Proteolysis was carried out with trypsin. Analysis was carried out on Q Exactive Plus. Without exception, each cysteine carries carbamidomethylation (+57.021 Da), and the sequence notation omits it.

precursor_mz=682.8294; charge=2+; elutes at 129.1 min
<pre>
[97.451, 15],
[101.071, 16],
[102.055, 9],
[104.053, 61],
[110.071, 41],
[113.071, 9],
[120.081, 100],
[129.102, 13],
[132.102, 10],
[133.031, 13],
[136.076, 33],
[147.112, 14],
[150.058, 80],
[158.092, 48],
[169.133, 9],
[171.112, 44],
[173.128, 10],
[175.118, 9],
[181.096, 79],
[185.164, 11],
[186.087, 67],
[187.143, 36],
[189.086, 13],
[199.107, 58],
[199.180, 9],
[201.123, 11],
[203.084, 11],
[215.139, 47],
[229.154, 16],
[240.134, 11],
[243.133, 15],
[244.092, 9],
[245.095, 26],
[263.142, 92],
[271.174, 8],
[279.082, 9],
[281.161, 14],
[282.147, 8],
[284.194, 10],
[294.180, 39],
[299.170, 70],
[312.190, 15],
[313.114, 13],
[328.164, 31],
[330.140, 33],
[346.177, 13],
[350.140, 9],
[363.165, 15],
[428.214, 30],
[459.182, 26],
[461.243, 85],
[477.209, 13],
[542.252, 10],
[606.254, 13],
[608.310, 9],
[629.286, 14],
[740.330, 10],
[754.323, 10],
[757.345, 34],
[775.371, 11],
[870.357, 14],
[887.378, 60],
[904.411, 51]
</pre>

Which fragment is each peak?
* 150.058 = y1 +M
* 263.142 = y2 +I
* 461.243 = y4 +PT
* 608.310 = y5 +F
* 186.087 = b2 +NA
* 299.170 = b3 +L
* 428.214 = b4 +E
* 542.252 = b5 +N
* 629.286 = b6 +S
* 757.345 = b7 +Q
* 904.411 = b8 +F
* 346.177 = y3-H2O
* 281.161 = b3-H2O
* 282.147 = b3-NH3
* 158.092 = a2
* 271.174 = a3
* 171.112 = internal PT-CO
* 181.096 = internal PT-H2O
* 187.143 = internal TI-CO
* 199.107 = internal PT
* 215.139 = internal TI
* 243.133 = internal LE
* 244.092 = internal EN
* 294.180 = internal PTI-H2O
* 312.190 = internal PTI
* 330.140 = internal NSQ
* 363.165 = internal SQF
* 459.182 = internal ENSQ
* 477.209 = internal NSQF
* 101.071 = Q immonium
* 102.055 = E immonium
* 104.053 = M immonium
* 120.081 = F immonium

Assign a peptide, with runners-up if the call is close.
1. NALENSQFPTIM (confident, 99%)

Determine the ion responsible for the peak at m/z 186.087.
m/z 186.087 is identified as b2, representing the first 2 residues (NA), charge 1+.